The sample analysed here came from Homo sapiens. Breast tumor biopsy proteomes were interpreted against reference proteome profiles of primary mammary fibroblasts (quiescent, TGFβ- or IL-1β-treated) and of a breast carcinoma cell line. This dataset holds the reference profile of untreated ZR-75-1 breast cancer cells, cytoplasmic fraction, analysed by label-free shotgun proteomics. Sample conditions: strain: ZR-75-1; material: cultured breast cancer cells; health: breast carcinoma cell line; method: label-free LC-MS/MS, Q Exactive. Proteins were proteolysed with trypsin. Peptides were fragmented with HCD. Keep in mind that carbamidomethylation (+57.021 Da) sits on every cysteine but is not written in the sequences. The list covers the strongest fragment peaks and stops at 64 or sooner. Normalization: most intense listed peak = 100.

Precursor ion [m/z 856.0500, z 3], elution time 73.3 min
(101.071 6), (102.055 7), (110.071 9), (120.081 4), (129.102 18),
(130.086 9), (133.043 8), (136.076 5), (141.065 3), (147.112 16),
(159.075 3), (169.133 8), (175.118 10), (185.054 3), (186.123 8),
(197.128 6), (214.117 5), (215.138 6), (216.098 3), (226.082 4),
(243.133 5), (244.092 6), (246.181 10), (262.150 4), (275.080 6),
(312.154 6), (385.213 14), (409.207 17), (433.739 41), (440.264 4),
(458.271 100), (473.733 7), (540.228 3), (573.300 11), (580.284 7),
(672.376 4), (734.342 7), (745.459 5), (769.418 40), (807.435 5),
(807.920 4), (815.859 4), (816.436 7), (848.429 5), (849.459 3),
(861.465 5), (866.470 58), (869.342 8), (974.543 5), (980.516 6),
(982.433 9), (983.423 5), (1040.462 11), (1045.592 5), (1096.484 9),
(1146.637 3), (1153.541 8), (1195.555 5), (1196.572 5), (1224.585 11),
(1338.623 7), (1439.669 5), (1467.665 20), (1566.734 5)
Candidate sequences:
1. GTQGVHCEINVDDCNPPVDPVSR selected as M+1: 60%
2. GTQGVHCEINVDDCN(+0.98)PPVDPVSR: 25%
3. other: 15%
Observed mass: 2565.128 Da (M+1 peak)
Peaks accounted for (first sequence): y4 458.271, y8 866.470, y8^2 433.739, y7 769.418, internal PPVD 409.207, y7^2 385.213, y5 573.300, y1 175.118, b10 1096.484, Imm-H 110.071, b9 982.433, Imm-C(cam) 133.043, internal PV-CO 169.133, internal NV-CO 186.123, b8 869.342, b6 580.284, Imm-E 102.055, internal PV 197.128, internal EI-CO 215.138, Imm-Q 101.071, internal PVD 312.154, internal CN 275.080, y9 980.516, internal EI 243.133, b11 1195.555, internal NV 214.117, y4-H2O 440.264, y2 262.150, y6 672.376, b2 159.075, b10-NH3^2 540.228, b2-H2O 141.065